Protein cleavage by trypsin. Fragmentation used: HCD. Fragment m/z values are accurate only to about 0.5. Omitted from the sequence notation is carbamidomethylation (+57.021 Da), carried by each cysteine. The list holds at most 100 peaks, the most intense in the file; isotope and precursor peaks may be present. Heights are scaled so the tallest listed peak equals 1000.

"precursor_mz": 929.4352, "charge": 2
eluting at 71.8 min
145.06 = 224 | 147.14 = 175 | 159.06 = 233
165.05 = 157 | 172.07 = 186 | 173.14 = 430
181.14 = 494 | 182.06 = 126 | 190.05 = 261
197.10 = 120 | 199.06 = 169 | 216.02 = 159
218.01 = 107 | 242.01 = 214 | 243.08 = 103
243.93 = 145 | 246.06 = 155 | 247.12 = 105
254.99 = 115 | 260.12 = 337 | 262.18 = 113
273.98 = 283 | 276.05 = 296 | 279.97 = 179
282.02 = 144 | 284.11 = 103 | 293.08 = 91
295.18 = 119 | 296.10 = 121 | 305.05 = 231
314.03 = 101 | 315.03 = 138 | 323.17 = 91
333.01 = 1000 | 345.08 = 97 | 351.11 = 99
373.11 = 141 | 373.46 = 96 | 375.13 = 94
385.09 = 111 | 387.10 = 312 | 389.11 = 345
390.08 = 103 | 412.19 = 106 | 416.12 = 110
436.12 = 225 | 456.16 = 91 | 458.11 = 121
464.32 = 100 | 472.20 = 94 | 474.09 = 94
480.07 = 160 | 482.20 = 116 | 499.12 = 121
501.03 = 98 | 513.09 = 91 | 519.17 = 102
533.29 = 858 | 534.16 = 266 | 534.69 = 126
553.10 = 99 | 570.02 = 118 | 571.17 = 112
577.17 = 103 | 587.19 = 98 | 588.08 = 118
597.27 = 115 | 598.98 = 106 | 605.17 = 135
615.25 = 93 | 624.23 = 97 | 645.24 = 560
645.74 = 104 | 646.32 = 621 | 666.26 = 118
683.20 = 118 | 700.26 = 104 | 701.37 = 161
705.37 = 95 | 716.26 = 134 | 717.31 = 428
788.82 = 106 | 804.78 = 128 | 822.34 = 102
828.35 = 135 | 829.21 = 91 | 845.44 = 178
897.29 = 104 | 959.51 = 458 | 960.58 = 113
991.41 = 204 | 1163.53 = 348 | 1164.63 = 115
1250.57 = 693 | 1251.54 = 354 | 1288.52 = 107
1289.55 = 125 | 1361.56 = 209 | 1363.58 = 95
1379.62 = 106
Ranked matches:
1. DGCFQSGFNQAICLIK [99%]
Mods: only the fixed ones | Elemental formula: C80H124N22O25S2 | Calculated mass: 1856.8549 Da | Share of listed intensity explained: 40% | Cleavages seen: 13 of 15 | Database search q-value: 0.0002 | Precursor neutral mass: 1856.856 Da | Residues the ladder does not order: D1-G2, G7-F8
Matched peaks: a2 (145.06), y1 (147.14), b2 (173.14), y2 (260.12), a3 (305.05), b3-H2O (315.03), b3 (333.01), y3 (373.11), b4 (480.07), y4 (533.29), y4 13C (534.16), y5 (646.32), y6 (717.31), y7-NH3 (828.35), y7-NH3 13C (829.21), y7 (845.44), y8 (959.51), y8 13C (960.58), y10 (1163.53), y10 13C (1164.63), y11 (1250.57), y11 13C (1251.54)